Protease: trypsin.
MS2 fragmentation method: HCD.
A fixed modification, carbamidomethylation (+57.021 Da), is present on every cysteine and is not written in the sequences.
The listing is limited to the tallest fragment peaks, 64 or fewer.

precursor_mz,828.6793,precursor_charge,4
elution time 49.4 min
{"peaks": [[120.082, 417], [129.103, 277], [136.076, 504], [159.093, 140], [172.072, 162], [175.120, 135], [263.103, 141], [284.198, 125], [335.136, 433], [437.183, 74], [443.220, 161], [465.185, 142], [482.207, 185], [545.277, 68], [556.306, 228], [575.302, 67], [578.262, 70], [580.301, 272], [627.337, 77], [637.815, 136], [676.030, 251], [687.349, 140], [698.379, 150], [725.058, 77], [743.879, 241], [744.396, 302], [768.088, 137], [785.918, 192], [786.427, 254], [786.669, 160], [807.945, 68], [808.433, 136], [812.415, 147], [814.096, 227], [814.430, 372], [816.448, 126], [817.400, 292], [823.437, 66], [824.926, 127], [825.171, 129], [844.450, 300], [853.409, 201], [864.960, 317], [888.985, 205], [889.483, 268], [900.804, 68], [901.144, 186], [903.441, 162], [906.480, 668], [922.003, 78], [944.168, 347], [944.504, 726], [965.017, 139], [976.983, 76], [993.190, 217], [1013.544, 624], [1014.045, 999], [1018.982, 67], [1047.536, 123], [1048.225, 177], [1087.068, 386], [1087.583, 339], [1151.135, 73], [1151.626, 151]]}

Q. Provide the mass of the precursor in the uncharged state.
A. M = (m/z − 1.00728) × 4 = 3310.688 Da.

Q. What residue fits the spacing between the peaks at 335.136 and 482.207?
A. Measured gap 147.071 versus residue mass 147.068: a match to phenylalanine (F).

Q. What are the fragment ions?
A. 175.120 is y1 +R, 580.301 is y9^2, 637.815 is y10^2 +D, 687.349 is y11^2 +V, 743.879 is y12^2 +L, 807.945 is y13^2 +K, 864.960 is y14^2 +N, 965.017 is y16^2 +SL, 1013.544 is y17^2 +P, 676.030 is y17^3, 1087.068 is y18^2 +F, 725.058 is y18^3, 1151.135 is y19^2 +K, 844.450 is y21^3 +TE, 906.480 is y22^3 +W, 944.168 is y23^3 +L, 993.190 is y24^3 +F, 1047.536 is y25^3 +Y, 785.918 is y25^4, 814.430 is y26^4 +N, 172.072 is b2 +GN, 335.136 is b3 +Y, 482.207 is b4 +F, 816.448 is y7-NH3, 465.185 is b4-NH3, 578.262 is b5-NH3, 545.277 is internal-WTEK, 120.082 is Imm-F, 136.076 is Imm-Y, 159.093 is Imm-W, 944.504 is y23^3 13C, 1014.045 is y17^2 13C

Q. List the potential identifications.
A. {"GNYFLWTEKFPSLNKLVDYYRTNSISR": "99%"}